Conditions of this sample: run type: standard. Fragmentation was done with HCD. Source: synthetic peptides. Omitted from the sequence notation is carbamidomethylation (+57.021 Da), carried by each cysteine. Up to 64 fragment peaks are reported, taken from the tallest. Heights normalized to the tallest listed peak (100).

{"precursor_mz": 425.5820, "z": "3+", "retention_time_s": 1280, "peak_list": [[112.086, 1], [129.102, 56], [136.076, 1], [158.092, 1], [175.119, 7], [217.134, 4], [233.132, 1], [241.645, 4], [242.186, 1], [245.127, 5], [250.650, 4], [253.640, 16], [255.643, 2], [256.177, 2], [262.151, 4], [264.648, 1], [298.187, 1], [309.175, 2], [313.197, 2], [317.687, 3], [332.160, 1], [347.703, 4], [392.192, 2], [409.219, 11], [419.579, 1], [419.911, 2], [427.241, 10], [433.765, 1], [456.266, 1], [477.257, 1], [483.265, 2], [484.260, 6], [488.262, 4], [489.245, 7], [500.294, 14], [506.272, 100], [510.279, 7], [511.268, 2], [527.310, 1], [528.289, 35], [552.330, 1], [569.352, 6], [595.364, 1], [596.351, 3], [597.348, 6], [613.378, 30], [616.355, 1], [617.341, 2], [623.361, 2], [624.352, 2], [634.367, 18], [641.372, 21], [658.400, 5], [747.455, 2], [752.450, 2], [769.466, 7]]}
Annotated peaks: 506.27: y4, 528.29: b5, 613.38: a6, 641.37: b6, 634.37: y5, 253.64: y4++, 500.29: a5, 409.22: y3, 427.24: b4, 489.25: y4-NH3, 769.47: b7, 175.12: y1, 245.13: y2-NH3, 262.15: y2, 488.26: y4-H2O, 317.69: y5++, 313.20: b3, 419.91: p-NH3+++, 623.36: b6-H2O, 624.35: b6-NH3, 255.64: b5-H2O++, 747.46: y6, 617.34: y5-NH3, 256.18: b2, 392.19: y3-NH3, 309.18: y5-NH3++, 419.58: p-H2O+++, 264.65: b5++, 616.36: y5-H2O, 158.09: y1-NH3, 332.16: int(PFS), 242.19: int(LK), 433.77: b8++, 112.09: immonium R-NH3
Shortlist:
- RVGNTLKPFSR (confidence 0.99)
Mods: none; Formula: C56H95N19O15; Theoretical neutral mass: 1273.7255 Da; Error: -1.0 ppm; Matched intensity: 73%; Precursor neutral mass: 1273.724 Da; Order taken from the database: R1-V2